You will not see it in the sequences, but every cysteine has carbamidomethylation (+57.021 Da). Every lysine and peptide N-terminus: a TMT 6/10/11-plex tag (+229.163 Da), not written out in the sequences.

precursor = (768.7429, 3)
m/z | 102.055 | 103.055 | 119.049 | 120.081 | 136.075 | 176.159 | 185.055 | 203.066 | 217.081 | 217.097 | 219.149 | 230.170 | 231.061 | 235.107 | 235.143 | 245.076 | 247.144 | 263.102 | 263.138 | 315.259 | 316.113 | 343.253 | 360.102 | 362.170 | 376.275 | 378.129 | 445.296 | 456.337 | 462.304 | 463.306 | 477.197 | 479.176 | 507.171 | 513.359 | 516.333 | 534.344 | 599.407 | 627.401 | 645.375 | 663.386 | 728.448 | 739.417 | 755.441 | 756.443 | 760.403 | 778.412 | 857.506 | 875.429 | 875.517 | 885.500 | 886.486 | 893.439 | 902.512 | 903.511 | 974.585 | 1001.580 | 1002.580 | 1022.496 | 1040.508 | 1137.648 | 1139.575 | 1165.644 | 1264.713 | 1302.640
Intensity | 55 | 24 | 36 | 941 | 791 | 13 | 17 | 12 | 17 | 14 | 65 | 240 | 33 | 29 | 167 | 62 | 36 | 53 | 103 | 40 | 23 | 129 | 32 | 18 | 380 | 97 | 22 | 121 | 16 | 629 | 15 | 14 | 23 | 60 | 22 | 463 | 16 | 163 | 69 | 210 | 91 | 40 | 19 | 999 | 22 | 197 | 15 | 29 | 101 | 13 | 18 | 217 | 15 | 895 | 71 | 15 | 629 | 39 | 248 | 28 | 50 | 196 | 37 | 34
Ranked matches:
#1 IIGNEFVYVFDDEASK	0.99
PTMs: only the fixed ones
Calculated mass: 2303.2091 Da
Mass error: -1.0 ppm
Bonds covered: 15 of 15
Marked peaks: y1 (376.275), y2 (463.306), y3 (534.344), y4 (663.386), y5 (778.412), y6 (893.439), y7 (1040.508), y8 (1139.575), y9 (1302.640), b1 (343.253), b2 (456.337), b3 (513.359), b4 (627.401), b5 (756.443), b6 (903.511), b7 (1002.580), b8 (1165.644), b9 (1264.713), y2-H2O (445.296), y3-H2O (516.333), y4-H2O (645.375), y5-H2O (760.403), y6-H2O (875.429), y7-H2O (1022.496), b5-NH3 (739.417), b6-H2O (885.500), b6-NH3 (886.486), a1 (315.259), a4 (599.407), a5 (728.448), a6 (875.517), a7 (974.585), a8 (1137.648), DD-CO internal (203.066), DE-CO internal (217.081), FV-CO internal (219.149), DD internal (231.061), FD-CO internal (235.107), VY-CO internal (235.143), DE internal (245.076), FV internal (247.144), FD internal (263.102), VY internal (263.138), DEA internal (316.113), DDE internal (360.102), VFD internal (362.170), FDD internal (378.129), VFDD internal (477.197), FDDE internal (507.171), imm E (102.055), imm F (120.081), imm Y (136.075), whole tag (230.170)

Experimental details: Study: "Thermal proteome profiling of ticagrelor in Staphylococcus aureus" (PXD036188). organism=Staphylococcus aureus. Recorded for this sample: tmt mix: ticagrelor doses and temperatures (2D thermal proteome profiling). Digested with trypsin. The data come from Q Exactive.